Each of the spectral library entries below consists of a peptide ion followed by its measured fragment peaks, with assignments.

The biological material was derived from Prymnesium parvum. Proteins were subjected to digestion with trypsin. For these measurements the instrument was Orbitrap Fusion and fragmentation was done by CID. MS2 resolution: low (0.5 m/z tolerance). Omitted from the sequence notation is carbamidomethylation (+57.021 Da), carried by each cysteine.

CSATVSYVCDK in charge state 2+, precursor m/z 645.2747
220.05   0.098 "a2+"
248.16   0.080 "b2+"
272.18   0.099
319.13   0.151 "b3+"
402.15   0.116 "b4-H2O+"
420.16   0.143 "b4+"
422.15   0.228 "y3+"
456.13   0.108
460.10   0.105
463.26   0.087
483.24   0.124
501.28   0.249 "b5-H2O+"
519.34   0.107 "b5+"
521.32   0.112 "y4+"
530.29   0.109
548.51   0.131
559.10   0.083
577.15   0.091
604.54   0.114
612.76   0.178
621.32   0.088
621.74   0.084
623.36   0.109
626.24   0.126
626.68   0.112
627.06   0.374
627.41   0.450
628.20   0.126
628.50   0.086
629.28   0.217
630.23   0.087
635.76   0.525
636.29   0.886 "precursor-H2O++"
659.42   0.087
684.39   0.126 "y5+"
771.37   1.000 "y6+"
870.44   0.276 "y7+"
971.37   0.285 "y8+"
1042.65   0.200 "y9+"
1143.30   0.120 "b10+"
Estimated confidence: almost certain

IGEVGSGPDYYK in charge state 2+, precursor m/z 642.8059
229.16   0.061
286.16   0.109
300.19   0.297 "b3+"
301.13   0.027
310.20   0.112 "y2+"
371.27   0.168 "a4+"
399.28   0.249 "b4+"
400.25   0.045 "b4+ isotope"
428.27   0.035 "a5+"
456.24   0.064
473.25   0.116 "y3+"
525.33   0.072 "b6-H2O+"
543.34   0.057 "b6+"
557.74   0.039 "y10++"
582.33   0.047 "b7-H2O+"
586.27   0.032 "y11++"
600.41   0.033 "b7+"
624.77   0.031
625.31   0.034
633.81   0.211 "precursor-H2O++"
634.35   0.135
685.38   0.116 "y5+"
686.34   0.038 "y5+ isotope"
742.38   0.329 "y6+"
743.38   0.104 "y6+ isotope"
812.43   0.095 "b9+"
829.40   0.260 "y7+"
830.39   0.090 "y7+ isotope"
868.40   0.048 "y8-H2O+"
886.45   1.000 "y8+"
887.40   0.386 "y8+ isotope"
957.49   0.041 "b10-H2O+"
975.50   0.079 "b10+"
976.47   0.036 "b10+ isotope"
985.46   0.303 "y9+"
986.44   0.141 "y9+ isotope"
1114.47   0.041 "y10+"
1138.52   0.047 "b11+"
1171.55   0.099 "y11+"
1172.55   0.048 "y11+ isotope"
Estimated confidence: almost certain

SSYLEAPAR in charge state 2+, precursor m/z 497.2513
175.20   0.183 "y1+ or b2+"
185.17   0.333
186.18   0.135
203.10   0.085
213.13   0.379
214.18   0.127
215.13   0.095
338.11   0.087 "b3+"
341.23   0.098
343.24   0.175 "y3+"
344.16   0.103
391.73   0.136
392.32   0.091
404.72   0.092
410.79   0.141
414.25   0.175 "y4+"
415.21   0.128
431.26   0.299
451.21   0.116 "b4+"
452.29   0.153
480.24   0.501
489.09   1.000 "precursor-NH3++"
489.81   0.111
491.85   0.095
494.25   0.082
543.33   0.243 "y5+"
544.24   0.245
567.38   0.137
581.29   0.121
645.31   0.414
645.83   0.256
652.36   0.079
654.22   0.130
657.35   0.120
680.88   0.245
681.40   0.105
765.38   0.091
781.39   0.465
782.42   0.997
783.38   0.339
Estimated confidence: almost certain